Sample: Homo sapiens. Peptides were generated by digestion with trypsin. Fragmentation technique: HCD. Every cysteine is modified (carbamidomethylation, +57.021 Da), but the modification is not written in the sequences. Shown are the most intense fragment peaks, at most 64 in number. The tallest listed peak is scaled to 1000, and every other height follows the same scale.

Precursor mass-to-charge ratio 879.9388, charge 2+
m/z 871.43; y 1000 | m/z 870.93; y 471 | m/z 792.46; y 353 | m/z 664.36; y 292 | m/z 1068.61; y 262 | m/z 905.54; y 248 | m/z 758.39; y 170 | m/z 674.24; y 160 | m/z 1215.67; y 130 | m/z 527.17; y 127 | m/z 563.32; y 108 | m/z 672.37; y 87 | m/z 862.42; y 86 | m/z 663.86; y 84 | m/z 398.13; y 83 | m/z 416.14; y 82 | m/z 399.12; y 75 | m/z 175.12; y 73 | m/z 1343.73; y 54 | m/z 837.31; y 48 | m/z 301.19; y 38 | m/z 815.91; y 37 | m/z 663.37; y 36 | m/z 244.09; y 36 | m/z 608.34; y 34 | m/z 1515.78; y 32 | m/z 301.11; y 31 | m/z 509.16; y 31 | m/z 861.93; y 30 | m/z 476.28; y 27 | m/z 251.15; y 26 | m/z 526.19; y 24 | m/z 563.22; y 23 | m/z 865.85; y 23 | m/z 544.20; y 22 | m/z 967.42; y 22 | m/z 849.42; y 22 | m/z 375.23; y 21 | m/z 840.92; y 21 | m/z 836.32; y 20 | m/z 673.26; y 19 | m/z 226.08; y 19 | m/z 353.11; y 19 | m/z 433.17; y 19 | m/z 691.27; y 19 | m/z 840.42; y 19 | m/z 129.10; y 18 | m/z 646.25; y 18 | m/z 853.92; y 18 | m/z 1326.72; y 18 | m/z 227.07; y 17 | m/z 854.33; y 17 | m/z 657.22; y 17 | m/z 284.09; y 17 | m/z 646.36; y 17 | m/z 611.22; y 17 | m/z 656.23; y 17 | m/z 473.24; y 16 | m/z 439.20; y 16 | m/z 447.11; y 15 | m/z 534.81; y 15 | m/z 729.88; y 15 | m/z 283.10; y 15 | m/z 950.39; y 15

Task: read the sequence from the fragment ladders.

At charge 2+, a precursor m/z of 879.9388 gives a neutral mass of 1757.863 Da.

y ions, from the C-terminus, starting at water plus a proton (19.018):
y1 175.12: +156.10 = R
y3 375.23: +200.11 = a gap that could be L/I + S, or T + V
y4 476.28: +101.05 = T
y5 563.32: +87.04 = S
y6 664.36: +101.04 = T
y7 792.46: +128.10 = K
y8 905.54: +113.08 = L/I
y9 1068.61: +163.07 = Y
y10 1215.67: +147.06 = F
y11 1343.73: +128.06 = Q
y13 1515.78: +172.05 = a gap that could be D + G
The whole peptide (MH+) lies 243.09 above the last y ion, matching a gap that could be D + Q, or E + N, or G + W

b ladder, starting at 1.007 for a proton, read from the N-terminus:
b2 244.09: +243.08 = a gap that could be D + Q, or E + N, or G + W
b3 301.11: +57.02 = G
b4 416.14: +115.03 = D
b5 544.20: +128.06 = Q
b6 691.27: +147.07 = F
b7 854.33: +163.06 = Y
b8 967.42: +113.09 = L/I

Partial sequence: {243.08}GDQFYLKTST{200.11}R. I and L are not distinguished.

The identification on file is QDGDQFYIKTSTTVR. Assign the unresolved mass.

243.08: QD, 243.086 by calculation
200.11: TV, 200.116 by calculation
The whole peptide comes to 1757.858 Da, against 1757.863 measured.

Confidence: firm, 99%
Interpreted peaks: 175.12 (y1) | 226.08 (b2-H2O) | 227.07 (b2-NH3) | 244.09 (b2) | 283.10 (b3-H2O) | 284.09 (b3-NH3) | 301.11 (b3) | 375.23 (y3) | 398.13 (b4-H2O) | 399.12 (b4-NH3) | 416.14 (b4) | 439.20 (internal-QFY) | 476.28 (y4) | 526.19 (b5-H2O) | 527.17 (b5-NH3) | 534.81 (y9(2+)) | 544.20 (b5) | 563.32 (y5) | 608.34 (y10(2+)) | 646.36 (y6-H2O) | 663.37 (y11-H2O(2+)) | 663.86 (y11-NH3(2+)) | 664.36 (y6) | 672.37 (y11(2+)) | 673.26 (b6-H2O) | 674.24 (b6-NH3) | 691.27 (b6) | 729.88 (y12(2+)) | 758.39 (y13(2+)) | 792.46 (y7) | 815.91 (y14(2+)) | 836.32 (b7-H2O) | 837.31 (b7-NH3) | 854.33 (b7) | 870.93 (p-H2O(2+)) | 871.43 (p-NH3(2+)) | 905.54 (y8) | 950.39 (b8-NH3) | 967.42 (b8) | 1068.61 (y9) | 1215.67 (y10) | 1343.73 (y11) | 1515.78 (y13)